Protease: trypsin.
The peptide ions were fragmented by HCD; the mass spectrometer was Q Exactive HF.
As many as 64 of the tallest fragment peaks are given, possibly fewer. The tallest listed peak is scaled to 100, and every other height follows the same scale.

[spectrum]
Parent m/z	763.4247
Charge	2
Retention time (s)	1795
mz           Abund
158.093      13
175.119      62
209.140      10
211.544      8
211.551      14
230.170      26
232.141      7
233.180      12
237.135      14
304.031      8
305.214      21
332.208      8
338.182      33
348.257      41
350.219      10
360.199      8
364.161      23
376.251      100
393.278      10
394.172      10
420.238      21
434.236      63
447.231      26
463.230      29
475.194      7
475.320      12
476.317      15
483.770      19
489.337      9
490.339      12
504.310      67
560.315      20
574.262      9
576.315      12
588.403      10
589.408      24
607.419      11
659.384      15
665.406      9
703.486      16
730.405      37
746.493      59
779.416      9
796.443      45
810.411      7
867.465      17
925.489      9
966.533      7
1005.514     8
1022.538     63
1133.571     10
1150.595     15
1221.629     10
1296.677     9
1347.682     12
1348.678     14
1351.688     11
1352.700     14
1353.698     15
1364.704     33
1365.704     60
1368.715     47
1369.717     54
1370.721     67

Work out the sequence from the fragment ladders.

The precursor ion at m/z 763.4247 carries charge 2+, so its neutral mass is 1524.835 Da.

Starting from water plus a proton (19.018), the y series reads from the C-terminus:
y1 175.119: +156.101 = R
y2 232.141: +57.022 = G
y3 360.199: +128.058 = Q
y4 447.231: +87.032 = S
y5 560.315: +113.084 = L/I
y6 659.384: +99.069 = V
y7 796.443: +137.059 = H
y8 925.489: +129.046 = E
y9 1022.538: +97.049 = P
y10 1150.595: +128.057 = Q
Step from the last y ion to MH+: 375.25 = A with the terminal +304.21

b ions, from the N-terminus, starting at a proton (1.007):
b1 376.251: +375.244 = A with the terminal +304.21
b2 504.310: +128.059 = Q
b4 730.405: +226.095 = a gap, perhaps E + P
b5 867.465: +137.060 = H
b6 966.533: +99.068 = V

The assignment is (tmtpro)-AQPEHVISQGR, and calculation gives its mass as 1524.833 Da. The ladders do not distinguish L from I.

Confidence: 0.99
Fragment ions: [(158.093, "y1-NH3"), (175.119, "y1"), (209.140, "HV-CO internal"), (232.141, "y2"), (237.135, "HV internal"), (305.214, "intact tag"), (348.257, "a1"), (350.219, "HVI internal"), (360.199, "y3"), (364.161, "PEH internal"), (376.251, "b1"), (434.236, "b5++"), (447.231, "y4"), (463.230, "PEHV internal"), (476.317, "a2"), (483.770, "b6++"), (504.310, "b2"), (560.315, "y5"), (576.315, "PEHVI internal"), (659.384, "y6"), (730.405, "b4"), (779.416, "y7-NH3"), (796.443, "y7"), (867.465, "b5"), (925.489, "y8"), (966.533, "b6"), (1005.514, "y9-NH3"), (1022.538, "y9"), (1133.571, "y10-NH3"), (1150.595, "y10")]